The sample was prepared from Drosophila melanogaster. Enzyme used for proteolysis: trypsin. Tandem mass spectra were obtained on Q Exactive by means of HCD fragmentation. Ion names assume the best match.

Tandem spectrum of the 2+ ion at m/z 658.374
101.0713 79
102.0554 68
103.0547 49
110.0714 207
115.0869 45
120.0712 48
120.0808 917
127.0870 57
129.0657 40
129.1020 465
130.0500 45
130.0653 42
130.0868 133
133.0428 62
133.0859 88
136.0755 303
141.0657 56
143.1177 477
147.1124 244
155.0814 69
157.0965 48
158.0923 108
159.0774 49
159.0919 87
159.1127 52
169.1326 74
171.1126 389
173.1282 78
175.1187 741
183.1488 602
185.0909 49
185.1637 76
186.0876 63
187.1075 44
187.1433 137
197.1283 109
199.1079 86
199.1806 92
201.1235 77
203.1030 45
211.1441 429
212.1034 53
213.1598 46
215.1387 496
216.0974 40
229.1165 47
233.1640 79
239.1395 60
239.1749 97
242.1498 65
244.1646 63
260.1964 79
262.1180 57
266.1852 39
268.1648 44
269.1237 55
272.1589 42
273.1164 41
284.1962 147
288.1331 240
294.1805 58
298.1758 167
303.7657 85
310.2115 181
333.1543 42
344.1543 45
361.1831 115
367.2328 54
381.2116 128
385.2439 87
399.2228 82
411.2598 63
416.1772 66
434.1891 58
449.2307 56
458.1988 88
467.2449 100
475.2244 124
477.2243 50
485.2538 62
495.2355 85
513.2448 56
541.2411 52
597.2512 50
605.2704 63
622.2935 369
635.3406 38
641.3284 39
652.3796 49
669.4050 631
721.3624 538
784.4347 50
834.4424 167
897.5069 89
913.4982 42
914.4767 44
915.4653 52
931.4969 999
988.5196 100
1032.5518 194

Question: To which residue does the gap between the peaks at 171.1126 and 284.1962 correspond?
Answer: A gap of 113.0836 fits leucine or isoleucine (L/I), residue mass 113.0841.

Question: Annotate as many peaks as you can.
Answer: 175.1187: y1; 361.1831: y3; 475.2244: y4; 622.2935: y5; 721.3624: y6; 834.4424: y7; 931.4969: y8; 1032.5518: y9; 171.1126: b2; 284.1962: b3; 385.2439: b4; 158.0923: y1-NH3; 273.1164: y2-NH3; 344.1543: y3-NH3; 458.1988: y4-NH3; 605.2704: y5-NH3; 914.4767: y8-NH3; 266.1852: b3-H2O; 367.2328: b4-H2O; 143.1177: a2; 183.1488: int. PI-CO; 185.1637: int. IV-CO; 186.0876: int. NA; 187.1433: int. IT-CO; 197.1283: int. IT-H2O; 199.1079: int. TP; 211.1441: int. PI; 213.1598: int. IV; 215.1387: int. IT; 262.1180: int. FN; 310.2115: int. PIV; 333.1543: int. FNA; 411.2598: int. TPIV; 120.0808: Imm-F

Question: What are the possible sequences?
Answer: {"GLITPIVFNADR": 0.99}

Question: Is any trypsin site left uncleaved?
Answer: No, none.

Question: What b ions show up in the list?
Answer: b2, b3 and b4.